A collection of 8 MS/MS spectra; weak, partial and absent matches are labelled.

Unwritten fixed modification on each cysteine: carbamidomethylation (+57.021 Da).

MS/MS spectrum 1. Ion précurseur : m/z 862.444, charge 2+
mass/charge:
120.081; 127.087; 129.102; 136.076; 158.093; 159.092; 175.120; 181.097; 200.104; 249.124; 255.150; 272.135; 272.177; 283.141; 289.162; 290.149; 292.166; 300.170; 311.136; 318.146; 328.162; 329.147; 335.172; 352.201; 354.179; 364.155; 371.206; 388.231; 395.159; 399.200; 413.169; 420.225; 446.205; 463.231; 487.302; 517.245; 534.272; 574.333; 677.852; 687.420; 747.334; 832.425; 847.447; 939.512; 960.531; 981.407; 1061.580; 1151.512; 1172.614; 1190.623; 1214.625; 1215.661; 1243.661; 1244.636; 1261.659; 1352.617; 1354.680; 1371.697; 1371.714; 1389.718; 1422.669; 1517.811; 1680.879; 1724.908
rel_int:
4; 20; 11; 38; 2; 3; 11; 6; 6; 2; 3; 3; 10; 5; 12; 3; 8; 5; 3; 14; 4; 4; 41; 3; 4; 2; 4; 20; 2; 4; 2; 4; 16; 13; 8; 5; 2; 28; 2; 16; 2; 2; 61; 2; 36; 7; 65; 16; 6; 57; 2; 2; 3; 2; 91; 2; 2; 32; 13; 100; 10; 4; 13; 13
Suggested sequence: YK(carb)QAETLCLSVVNR
Conf.: 0.85
Alternative assignments: another sequence or form (0.15)
Mods: carbamylation on K2
Backbone bonds with an ion: 12 of 13
Ion assignments:
136.076 → Y immonium
158.093 → y1-NH3
175.120 → y1
200.104 → internal QA
272.135 → y2-NH3
289.162 → y2
300.170 → internal K(carb)Q
311.136 → internal QAE-H2O
318.146 → b2-NH3
329.147 → internal QAE
335.172 → b2
371.206 → y3-NH3
388.231 → y3
446.205 → b3-NH3
463.231 → b3
487.302 → y4
517.245 → b4-NH3
534.272 → b4
574.333 → y5
687.420 → y6
747.334 → b6-NH3
847.447 → y7
960.531 → y8
1061.580 → y9
1172.614 → y10-H2O
1190.623 → y10
1243.661 → y11-H2O
1244.636 → y11-NH3
1261.659 → y11
1371.697 → y12-H2O
1389.718 → y12

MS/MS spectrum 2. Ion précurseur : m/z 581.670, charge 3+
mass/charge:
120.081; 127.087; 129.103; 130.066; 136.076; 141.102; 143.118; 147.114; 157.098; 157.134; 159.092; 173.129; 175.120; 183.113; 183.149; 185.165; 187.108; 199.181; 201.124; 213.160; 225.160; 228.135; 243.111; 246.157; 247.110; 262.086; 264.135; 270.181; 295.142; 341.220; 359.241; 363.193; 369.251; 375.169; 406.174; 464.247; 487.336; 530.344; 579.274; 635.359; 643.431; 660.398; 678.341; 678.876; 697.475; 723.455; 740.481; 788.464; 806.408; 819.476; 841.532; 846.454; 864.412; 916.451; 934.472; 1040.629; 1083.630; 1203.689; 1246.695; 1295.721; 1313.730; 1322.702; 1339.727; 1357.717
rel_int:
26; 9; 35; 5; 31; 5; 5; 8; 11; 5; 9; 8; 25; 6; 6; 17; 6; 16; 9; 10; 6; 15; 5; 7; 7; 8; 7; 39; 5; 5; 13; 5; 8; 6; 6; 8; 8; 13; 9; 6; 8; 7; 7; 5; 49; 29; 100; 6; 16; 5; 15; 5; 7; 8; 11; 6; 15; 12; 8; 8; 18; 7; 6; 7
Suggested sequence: GVIVQYGGQTPLK(carb)LAR
Conf.: 0.90
Mods: carbamylation on K13
Backbone bonds with an ion: 12 of 15
Ion assignments:
129.103 → a2
136.076 → Y immonium
157.098 → b2
175.120 → y1
185.165 → internal VI-CO
213.160 → internal VI
228.135 → internal VQ
243.111 → internal GGQ
246.157 → y2
270.181 → b3
341.220 → internal IVQ
359.241 → y3
369.251 → b4
406.174 → internal QYGG
530.344 → y4
643.431 → y5
678.876 → y12-H2O++
723.455 → y6-NH3
740.481 → y6
841.532 → y7
1083.630 → y10
1246.695 → y11
1357.717 → y12-NH3

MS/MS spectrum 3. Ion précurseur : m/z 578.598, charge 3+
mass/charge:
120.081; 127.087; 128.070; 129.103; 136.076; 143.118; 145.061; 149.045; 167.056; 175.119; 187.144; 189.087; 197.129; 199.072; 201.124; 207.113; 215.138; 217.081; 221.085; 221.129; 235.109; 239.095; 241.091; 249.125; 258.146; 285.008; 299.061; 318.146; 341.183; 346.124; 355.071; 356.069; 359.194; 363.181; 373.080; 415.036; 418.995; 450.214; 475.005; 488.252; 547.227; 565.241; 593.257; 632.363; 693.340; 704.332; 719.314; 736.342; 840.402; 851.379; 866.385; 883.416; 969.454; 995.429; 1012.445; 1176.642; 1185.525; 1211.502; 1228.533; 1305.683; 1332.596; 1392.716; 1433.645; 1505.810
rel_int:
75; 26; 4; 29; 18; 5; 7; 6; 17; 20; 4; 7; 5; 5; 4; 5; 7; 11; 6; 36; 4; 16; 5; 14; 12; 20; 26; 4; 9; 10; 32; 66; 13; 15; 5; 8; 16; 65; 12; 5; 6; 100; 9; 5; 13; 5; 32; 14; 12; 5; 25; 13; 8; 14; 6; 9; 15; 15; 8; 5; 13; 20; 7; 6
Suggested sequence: SGITFSEEFK(carb)DSGMR
Conf.: 0.90
Mods: carbamylation on K10
Backbone bonds with an ion: 11 of 14
Ion assignments:
120.081 → F immonium
145.061 → b2
175.119 → y1
187.144 → internal IT-CO
189.087 → internal SE-CO
197.129 → internal IT-H2O
199.072 → internal SE-H2O
207.113 → internal FS-CO
215.138 → internal IT
217.081 → internal SE
221.129 → internal TF-CO
235.109 → internal FS
249.125 → internal TF
258.146 → b3
341.183 → b4-H2O
346.124 → internal SEE
359.194 → b4
363.181 → y3
450.214 → y4
488.252 → b5-H2O
547.227 → y5-H2O
565.241 → y5
704.332 → b7-H2O
719.314 → y6-NH3
736.342 → y6
851.379 → b8
866.385 → y7-NH3
883.416 → y7
995.429 → y8-NH3
1012.445 → y8
1211.502 → y10-NH3
1228.533 → y10

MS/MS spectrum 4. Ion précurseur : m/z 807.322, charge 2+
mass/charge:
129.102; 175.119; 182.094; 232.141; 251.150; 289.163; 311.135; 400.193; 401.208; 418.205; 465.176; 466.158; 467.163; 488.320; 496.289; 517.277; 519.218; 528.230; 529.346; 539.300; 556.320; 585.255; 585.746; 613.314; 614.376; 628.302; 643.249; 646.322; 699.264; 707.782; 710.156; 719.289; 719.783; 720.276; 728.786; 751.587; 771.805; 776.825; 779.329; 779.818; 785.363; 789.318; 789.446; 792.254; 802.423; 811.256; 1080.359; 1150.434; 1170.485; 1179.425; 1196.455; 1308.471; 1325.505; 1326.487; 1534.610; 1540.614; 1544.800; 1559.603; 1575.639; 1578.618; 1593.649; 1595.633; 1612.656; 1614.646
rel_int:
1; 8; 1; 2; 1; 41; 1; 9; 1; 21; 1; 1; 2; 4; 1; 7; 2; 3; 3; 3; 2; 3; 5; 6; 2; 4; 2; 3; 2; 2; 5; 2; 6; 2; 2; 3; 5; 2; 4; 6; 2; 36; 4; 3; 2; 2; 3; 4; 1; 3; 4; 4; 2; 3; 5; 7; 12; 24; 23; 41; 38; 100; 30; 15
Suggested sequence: QAEDDNDREVEGGR, carrying an aluminium ion in place of three protons (+23.958 Da) at an undetermined site
Conf.: 0.90
Ion assignments:
175.119 → y1
182.094 → b2-H2O
232.141 → y2
289.163 → y3
311.135 → b3-H2O
400.193 → y4-H2O
418.205 → y4
517.277 → y5
585.746 → y10++
628.302 → y6-H2O
643.249 → y11++
646.322 → y6
699.264 → y12-NH3++
707.782 → y12++
720.276 → b13++
802.423 → y7
1080.359 → b9-NH3
1170.485 → y10
1179.425 → b10-NH3
1196.455 → b10
1308.471 → b11-NH3
1325.505 → b11

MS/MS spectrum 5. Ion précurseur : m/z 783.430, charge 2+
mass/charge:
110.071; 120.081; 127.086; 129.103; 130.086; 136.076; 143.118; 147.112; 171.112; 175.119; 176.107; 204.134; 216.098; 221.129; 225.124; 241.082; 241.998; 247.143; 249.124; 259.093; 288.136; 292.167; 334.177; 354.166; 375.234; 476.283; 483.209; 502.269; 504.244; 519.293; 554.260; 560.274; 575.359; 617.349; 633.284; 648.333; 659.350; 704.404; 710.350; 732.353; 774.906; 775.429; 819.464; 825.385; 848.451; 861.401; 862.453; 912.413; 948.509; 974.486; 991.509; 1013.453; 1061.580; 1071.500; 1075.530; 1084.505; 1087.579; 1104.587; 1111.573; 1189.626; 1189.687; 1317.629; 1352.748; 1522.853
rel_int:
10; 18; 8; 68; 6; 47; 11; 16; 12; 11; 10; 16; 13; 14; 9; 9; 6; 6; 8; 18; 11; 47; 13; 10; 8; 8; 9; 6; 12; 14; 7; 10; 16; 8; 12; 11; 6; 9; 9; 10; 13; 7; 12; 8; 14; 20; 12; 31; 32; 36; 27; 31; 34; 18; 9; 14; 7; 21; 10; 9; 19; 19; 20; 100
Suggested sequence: GIYKLETLEGSK(carb)GK
Conf.: 0.45
Alternative assignments: GIYKLETIEGSK(carb)GK (0.45)
These differ only by I and L, which have the same mass.
Ion assignments under the best match:
129.103 → y1-H2O
130.086 → y1-NH3
136.076 → Y immonium
143.118 → a2
147.112 → y1
171.112 → b2
204.134 → y2
334.177 → b3
375.234 → y3
502.269 → y5-NH3
519.293 → y5
575.359 → b5
648.333 → y6
704.404 → b6
774.906 → precursor-NH3++
862.453 → y8
974.486 → y9-NH3
991.509 → y9
1087.579 → b10-NH3
1104.587 → b10

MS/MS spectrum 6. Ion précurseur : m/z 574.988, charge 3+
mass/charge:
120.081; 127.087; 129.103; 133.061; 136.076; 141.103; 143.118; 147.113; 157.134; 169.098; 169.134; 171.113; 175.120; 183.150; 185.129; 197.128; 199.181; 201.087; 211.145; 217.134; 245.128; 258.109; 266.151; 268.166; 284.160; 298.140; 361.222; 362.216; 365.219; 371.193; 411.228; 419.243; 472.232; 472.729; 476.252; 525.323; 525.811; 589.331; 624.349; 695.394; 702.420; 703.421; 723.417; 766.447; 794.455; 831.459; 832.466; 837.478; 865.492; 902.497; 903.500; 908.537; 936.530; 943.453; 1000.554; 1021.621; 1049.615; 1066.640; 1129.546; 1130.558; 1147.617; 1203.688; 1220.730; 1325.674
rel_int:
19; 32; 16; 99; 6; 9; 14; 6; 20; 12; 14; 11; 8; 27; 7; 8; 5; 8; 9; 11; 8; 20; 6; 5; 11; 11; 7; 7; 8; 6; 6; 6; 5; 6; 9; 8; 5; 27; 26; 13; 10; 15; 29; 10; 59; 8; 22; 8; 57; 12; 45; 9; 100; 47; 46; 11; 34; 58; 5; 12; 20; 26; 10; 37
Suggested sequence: VAERPAVAAALK(carb)AEGLN
Conf.: 0.90
Mods: carbamylation on K12
Backbone bonds with an ion: 8 of 16
Ion assignments:
133.061 → y1
141.103 → internal PA-CO
143.118 → a2
157.134 → internal AL-CO
169.098 → internal PA
171.113 → b2
185.129 → internal AL
201.087 → internal AE
258.109 → internal AEG
268.166 → internal PAV
362.216 → b7++
371.193 → internal AEGL
624.349 → b6
723.417 → b7
794.455 → b8
865.492 → b9
908.537 → a10
936.530 → b10
1000.554 → y10
1021.621 → a11
1049.615 → b11
1203.688 → b12-NH3

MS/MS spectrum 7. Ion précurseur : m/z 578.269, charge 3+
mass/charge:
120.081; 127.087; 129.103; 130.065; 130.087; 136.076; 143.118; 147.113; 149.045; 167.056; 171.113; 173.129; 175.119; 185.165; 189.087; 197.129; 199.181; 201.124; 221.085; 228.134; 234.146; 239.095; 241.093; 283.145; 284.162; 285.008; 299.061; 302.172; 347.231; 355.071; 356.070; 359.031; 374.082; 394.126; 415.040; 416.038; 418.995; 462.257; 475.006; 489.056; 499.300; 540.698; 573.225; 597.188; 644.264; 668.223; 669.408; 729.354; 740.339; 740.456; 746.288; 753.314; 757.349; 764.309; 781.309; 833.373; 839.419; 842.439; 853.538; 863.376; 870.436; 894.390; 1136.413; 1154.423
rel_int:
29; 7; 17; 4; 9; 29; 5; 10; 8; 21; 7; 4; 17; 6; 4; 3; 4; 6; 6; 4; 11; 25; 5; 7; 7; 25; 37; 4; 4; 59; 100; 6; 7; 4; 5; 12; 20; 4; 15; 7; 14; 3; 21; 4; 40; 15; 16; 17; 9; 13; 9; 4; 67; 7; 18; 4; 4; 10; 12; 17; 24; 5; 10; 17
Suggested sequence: DRGEDALIVYDDLSK with an aluminium ion in place of three protons (+23.958 Da); the site is not settled
Conf.: 0.90
Ion assignments:
129.103 → y1-H2O
130.087 → y1-NH3
136.076 → Y immonium
147.113 → y1
234.146 → y2
347.231 → y3
462.257 → y4
573.225 → b5
644.264 → b6
729.354 → a7
746.288 → y6-H2O
757.349 → b7
764.309 → y6
842.439 → a8
863.376 → y7
870.436 → b8

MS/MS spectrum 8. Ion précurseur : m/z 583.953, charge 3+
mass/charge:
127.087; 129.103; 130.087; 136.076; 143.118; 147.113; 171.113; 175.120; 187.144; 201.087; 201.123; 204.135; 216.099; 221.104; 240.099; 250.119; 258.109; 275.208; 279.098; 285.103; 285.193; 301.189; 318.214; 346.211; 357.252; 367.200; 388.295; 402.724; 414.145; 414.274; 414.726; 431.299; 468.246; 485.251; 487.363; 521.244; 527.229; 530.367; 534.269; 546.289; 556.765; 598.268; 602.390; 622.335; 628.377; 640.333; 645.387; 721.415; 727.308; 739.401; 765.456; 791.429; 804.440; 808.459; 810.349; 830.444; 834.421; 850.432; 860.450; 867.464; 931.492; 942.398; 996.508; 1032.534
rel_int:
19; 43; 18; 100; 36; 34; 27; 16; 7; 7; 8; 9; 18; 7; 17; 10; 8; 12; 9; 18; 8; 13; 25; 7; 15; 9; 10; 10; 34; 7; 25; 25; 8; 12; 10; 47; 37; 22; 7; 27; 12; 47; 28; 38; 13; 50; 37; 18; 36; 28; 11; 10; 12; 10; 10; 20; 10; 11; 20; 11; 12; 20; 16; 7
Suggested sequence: M(ox)HELAETNYDVIK(carb)K
Conf.: 0.90
Mods: oxidation on M1 and carbamylation on K13
Backbone bonds with an ion: 10 of 13
Ion assignments:
129.103 → y1-H2O
130.087 → y1-NH3
136.076 → Y immonium
147.113 → y1
201.087 → internal AE
216.099 → internal TN
221.104 → b2-CH4SO
279.098 → internal YD
285.103 → b2
285.193 → internal IK(carb)
301.189 → y2-NH3
318.214 → y2
414.145 → b3
414.274 → y3-NH3
431.299 → y3
527.229 → b4
530.367 → y4
534.269 → b5-CH4SO
598.268 → b5
727.308 → b6
791.429 → y6-NH3
808.459 → y6
810.349 → b7-H2O
942.398 → b8

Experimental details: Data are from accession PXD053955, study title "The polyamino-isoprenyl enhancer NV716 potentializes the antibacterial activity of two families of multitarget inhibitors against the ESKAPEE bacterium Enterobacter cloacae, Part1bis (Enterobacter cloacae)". The sample originates from Enterobacter cloacae. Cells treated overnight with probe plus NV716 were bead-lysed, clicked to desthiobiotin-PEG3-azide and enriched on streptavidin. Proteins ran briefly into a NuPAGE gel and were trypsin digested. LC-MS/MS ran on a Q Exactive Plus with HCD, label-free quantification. Protease: trypsin. The instrument used was Q Exactive Plus. Fragment peaks have been charge-reduced to 1+ wherever their charge could be determined.